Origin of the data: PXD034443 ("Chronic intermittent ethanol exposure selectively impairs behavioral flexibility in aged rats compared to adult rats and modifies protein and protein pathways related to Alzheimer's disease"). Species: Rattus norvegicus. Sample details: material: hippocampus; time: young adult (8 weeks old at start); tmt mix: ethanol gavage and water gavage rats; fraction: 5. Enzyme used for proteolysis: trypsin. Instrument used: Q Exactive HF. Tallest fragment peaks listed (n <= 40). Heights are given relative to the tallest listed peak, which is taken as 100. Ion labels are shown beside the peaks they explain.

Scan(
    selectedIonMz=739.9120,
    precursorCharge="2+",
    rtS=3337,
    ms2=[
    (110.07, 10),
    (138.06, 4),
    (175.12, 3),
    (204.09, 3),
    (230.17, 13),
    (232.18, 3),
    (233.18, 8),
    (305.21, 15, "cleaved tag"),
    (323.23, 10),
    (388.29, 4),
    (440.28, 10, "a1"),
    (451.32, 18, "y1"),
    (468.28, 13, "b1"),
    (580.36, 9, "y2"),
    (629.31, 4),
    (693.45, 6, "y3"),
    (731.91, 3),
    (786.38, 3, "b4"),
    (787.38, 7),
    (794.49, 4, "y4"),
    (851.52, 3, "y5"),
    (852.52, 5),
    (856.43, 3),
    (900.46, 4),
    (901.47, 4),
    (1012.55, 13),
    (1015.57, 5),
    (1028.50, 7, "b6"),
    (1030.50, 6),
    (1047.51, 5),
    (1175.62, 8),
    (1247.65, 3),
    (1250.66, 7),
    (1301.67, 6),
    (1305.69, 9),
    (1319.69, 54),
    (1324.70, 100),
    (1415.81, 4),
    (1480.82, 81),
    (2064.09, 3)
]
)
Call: [TMTpro]-YC[Carbamidomethyl]GTLEK[TMTpro]
Assignment confidence: confident, 99%
Competing matches: -
PTMs: a TMTpro tag on the N-terminus, carbamidomethylation on C2 and a TMTpro tag on K7; Molecular formula: C53[13C]14H109N11[15N]4O19S; Precursor mass error: -0.1 ppm; Bond coverage: 6 of 6; Stretches of unproven order: none